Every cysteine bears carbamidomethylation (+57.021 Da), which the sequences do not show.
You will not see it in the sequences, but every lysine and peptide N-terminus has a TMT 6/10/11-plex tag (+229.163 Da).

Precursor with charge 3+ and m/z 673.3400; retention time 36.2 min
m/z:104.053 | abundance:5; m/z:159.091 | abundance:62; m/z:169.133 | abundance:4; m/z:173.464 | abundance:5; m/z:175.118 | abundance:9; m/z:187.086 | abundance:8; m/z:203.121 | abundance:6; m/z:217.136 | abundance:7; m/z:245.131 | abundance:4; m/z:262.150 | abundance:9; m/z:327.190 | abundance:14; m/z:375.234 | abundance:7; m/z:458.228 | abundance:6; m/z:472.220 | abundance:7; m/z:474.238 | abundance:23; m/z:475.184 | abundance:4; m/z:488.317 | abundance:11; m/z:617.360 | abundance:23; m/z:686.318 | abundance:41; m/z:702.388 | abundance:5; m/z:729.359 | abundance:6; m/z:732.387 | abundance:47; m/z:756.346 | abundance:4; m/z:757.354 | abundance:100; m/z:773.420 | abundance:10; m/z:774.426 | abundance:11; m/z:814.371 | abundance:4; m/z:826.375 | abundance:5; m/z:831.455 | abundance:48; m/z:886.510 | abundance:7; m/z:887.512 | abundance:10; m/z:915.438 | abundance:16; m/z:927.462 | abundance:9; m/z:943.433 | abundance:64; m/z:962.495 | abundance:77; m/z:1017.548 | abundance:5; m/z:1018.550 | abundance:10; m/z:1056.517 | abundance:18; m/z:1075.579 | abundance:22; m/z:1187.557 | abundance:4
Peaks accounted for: b5 (757.35) | y8 (962.50) | b6 (943.43) | imm(W) (159.09) | y7 (831.46) | y6 (732.39) | b4 (686.32) | y5 (617.36) | b2 (474.24) | y9 (1075.58) | b7 (1056.52) | a6 (915.44) | y4 (488.32) | y2 (262.15) | y1 (175.12) | LM-CO internal (217.14) | y3 (375.23) | a5 (729.36) | imm(M) (104.05) | MVDE internal (475.18) | b8 (1187.56) | LM internal (245.13)
Possible peptides:
1) EDPDAWLMVDEILSR (99%)
Formula: C86[13C]4H141N20[15N]O29S
Calculated mass: 2017.0029 Da
Intensity explained: 82%
Bonds covered: 12 of 14
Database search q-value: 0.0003
Protein: Exportin-1 C-terminal domain-containing protein (CTHT_0002400, G0RZB7)
Location: 25-39
Order not fixed by the main ion series: E1-D2, P3-D4

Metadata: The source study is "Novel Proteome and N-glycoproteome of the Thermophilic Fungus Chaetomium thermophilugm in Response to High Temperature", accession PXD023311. The sample comes from Thermochaetoides thermophila. Sample details: strain: CGMCC 3.17990; material: mycelium; medium: CCM medium; time: 3 days growth; temperature: 30, 50 and 55 °C mixed in one TMT set; fraction: 7. Proteins were proteolysed with trypsin. Instrument: Q Exactive Plus; fragmentation: HCD.